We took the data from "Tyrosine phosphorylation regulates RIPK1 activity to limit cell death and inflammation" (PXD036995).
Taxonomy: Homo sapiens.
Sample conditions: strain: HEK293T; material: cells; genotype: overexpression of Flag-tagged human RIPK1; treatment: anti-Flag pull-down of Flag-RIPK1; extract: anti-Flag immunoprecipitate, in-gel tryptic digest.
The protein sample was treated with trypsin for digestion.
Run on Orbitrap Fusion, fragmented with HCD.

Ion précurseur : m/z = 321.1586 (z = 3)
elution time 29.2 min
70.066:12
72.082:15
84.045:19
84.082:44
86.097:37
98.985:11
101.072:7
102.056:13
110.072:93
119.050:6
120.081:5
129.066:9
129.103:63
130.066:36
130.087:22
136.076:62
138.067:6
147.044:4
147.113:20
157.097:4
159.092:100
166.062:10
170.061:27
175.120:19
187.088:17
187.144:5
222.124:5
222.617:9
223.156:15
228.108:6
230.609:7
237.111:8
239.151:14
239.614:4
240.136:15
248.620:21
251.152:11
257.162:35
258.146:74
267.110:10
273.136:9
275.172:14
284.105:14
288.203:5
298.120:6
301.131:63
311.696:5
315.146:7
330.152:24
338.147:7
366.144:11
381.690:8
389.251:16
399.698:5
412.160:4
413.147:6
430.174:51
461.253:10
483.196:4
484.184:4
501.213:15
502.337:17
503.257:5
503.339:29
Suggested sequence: YHEAWQK
ID confidence: almost certain
Modifications: none
Elemental formula: C45H60N12O12
Monoisotopic mass: 960.4454 Da
Error: +8.9 ppm
Backbone bonds with an ion: 6 of 6
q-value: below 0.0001
Organism: Homo sapiens
Neutral mass: 960.454 Da
Fragment ions: Imm-E-H2O (84.045), Imm-K-NH3 (84.082), Imm-Q (101.072), Imm-E (102.056), Imm-H (110.072), y1-H2O (129.103), y1-NH3 (130.087), Imm-Y (136.076), y1 (147.113), Imm-W (159.092), y3-NH3²⁺ (222.617), y2-H2O (257.162), y2-NH3 (258.146), int. HE (267.110), a2 (273.136), y2 (275.172), b2 (301.131), int. WQ (315.146), int. HEA (338.147), y6²⁺ (399.698), b3-H2O (412.160), b3 (430.174), y3 (461.253), b4-H2O (483.196), b4 (501.213)